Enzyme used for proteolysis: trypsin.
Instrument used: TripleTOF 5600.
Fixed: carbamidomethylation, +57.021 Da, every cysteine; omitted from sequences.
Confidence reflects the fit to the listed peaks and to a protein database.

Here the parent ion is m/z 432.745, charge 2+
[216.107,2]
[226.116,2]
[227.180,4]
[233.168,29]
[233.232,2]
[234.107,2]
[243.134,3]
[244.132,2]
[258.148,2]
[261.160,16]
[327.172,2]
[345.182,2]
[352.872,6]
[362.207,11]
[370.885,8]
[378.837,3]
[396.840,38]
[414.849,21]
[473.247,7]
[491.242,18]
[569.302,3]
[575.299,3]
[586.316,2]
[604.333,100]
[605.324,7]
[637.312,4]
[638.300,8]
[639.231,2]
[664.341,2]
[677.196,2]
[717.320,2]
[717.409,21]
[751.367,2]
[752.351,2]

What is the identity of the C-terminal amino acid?
Lysine (K)

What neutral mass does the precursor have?
863.475 Da. Working: subtract the proton mass 1.00728 from the m/z, then multiply by 2.

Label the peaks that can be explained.
362.207	y3 +TNK
491.242	y4 +E
717.409	y6 +LL
261.160	b2 +FL
604.333	b5 +LET
244.132	y2-NH3
345.182	y3-NH3
586.316	b5-H2O
233.168	a2
243.134	int LE

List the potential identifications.
1) FLLETNK, 99%

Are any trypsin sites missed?
No missed sites.

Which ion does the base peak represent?
The m/z 604.333 peak is b5, meaning the first 5 residues (FLLET), charge 1+.

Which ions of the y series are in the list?
y3, y4 and y6.